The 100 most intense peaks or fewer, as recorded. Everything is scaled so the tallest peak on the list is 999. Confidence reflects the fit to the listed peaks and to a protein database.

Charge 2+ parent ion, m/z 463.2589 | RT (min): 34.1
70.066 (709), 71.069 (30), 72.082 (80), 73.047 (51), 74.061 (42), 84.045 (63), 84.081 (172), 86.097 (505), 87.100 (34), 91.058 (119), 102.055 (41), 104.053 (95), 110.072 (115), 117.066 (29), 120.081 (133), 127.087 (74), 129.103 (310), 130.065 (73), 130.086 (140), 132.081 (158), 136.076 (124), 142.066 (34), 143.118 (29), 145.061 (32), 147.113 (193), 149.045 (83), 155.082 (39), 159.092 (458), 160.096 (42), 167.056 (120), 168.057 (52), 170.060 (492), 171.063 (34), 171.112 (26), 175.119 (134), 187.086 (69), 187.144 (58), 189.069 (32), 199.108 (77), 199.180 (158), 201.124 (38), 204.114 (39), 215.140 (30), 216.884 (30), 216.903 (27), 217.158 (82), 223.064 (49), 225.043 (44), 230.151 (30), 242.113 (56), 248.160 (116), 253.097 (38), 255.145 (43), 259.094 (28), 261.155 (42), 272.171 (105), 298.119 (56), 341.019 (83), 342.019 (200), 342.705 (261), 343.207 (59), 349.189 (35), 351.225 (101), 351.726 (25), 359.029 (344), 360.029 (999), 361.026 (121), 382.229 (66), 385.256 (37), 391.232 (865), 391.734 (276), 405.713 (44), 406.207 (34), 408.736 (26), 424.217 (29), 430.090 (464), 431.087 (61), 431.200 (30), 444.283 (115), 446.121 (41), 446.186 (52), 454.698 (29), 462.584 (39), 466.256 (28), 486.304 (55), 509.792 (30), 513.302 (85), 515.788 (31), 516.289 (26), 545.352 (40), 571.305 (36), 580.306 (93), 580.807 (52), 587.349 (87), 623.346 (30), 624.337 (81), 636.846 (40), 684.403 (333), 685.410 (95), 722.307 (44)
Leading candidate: SGPPTTIPR
Estimated probability: 0.99
Close rivals: none close
Mods: none; Formula: C40H68N12O13; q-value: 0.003; Organism: Mus musculus; Residues whose order the peaks leave open: S1-G2
Ion assignments:
175.119 y1
272.171 y2
385.256 y3
486.304 y4
587.349 y5
684.403 y6
342.705 y6²⁺
391.232 y7²⁺
145.061 b2
242.113 b3
255.145 y2-NH3
382.229 y7-H2O²⁺
117.066 a2
70.066 P immonium
74.061 T immonium
86.097 L/I immonium
71.069 P immonium+i
87.100 L/I immonium+i
343.207 y6²⁺+i
391.734 y7²⁺+i
685.410 y6+i

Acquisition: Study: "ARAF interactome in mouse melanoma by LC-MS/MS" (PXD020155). The sample analysed here came from Mus musculus. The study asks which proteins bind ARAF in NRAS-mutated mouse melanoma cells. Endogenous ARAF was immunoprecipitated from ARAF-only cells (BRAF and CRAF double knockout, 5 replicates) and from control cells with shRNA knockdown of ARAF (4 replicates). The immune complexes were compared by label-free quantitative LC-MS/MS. Cleavage enzyme: trypsin. Fragment spectra were generated by HCD and measured on Q Exactive HF-X.